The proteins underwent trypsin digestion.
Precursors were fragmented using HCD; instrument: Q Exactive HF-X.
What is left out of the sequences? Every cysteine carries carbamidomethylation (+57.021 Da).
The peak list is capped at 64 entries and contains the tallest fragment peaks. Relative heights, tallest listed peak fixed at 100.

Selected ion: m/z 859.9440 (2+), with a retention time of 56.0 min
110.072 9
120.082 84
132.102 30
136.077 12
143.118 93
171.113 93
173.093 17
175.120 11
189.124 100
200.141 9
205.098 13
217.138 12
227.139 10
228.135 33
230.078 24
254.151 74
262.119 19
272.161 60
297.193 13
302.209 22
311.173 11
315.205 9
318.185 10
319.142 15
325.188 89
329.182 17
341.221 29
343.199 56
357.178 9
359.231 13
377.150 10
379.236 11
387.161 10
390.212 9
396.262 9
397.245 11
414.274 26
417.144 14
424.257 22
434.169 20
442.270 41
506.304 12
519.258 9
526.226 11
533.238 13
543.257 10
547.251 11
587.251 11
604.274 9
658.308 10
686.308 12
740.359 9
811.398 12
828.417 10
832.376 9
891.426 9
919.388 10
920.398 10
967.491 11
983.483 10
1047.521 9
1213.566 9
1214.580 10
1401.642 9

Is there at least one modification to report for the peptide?
None to report.

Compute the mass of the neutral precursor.
The m/z less the proton mass (1.00728), all multiplied by 2, is 1717.873 Da.

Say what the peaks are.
[(120.082, "imm F"), (132.102, "y1"), (143.118, "a2"), (171.113, "b2"), (173.093, "TA internal"), (189.124, "y2"), (205.098, "FG internal"), (228.135, "AGV internal"), (230.078, "DN internal"), (254.151, "b3-18"), (262.119, "NF internal"), (272.161, "b3"), (302.209, "y3"), (315.205, "a4"), (318.185, "FGL internal"), (319.142, "NFG internal"), (325.188, "b4-18"), (341.221, "y4-18"), (343.199, "b4"), (359.231, "y4"), (377.150, "DNF internal"), (387.161, "SNNA internal"), (414.274, "a5"), (424.257, "b5-18"), (434.169, "DNFG internal"), (442.270, "b5"), (506.304, "y5"), (740.359, "b8-17"), (811.398, "b9-17"), (828.417, "b9"), (967.491, "b11-17")]

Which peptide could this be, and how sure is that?
#1 GLTAVSNNAGVDNFGLGL, 99%

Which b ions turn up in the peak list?
b2, b3, b4, b5 and b9.

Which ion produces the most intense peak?
The signal at m/z 189.124 corresponds to y2, namely the last 2 residues (GL), charge 1+.

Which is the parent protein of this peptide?
Succinyl-CoA:3-ketoacid coenzyme A transferase 1, mitochondrial (OXCT1, P55809), residues 84 to 101.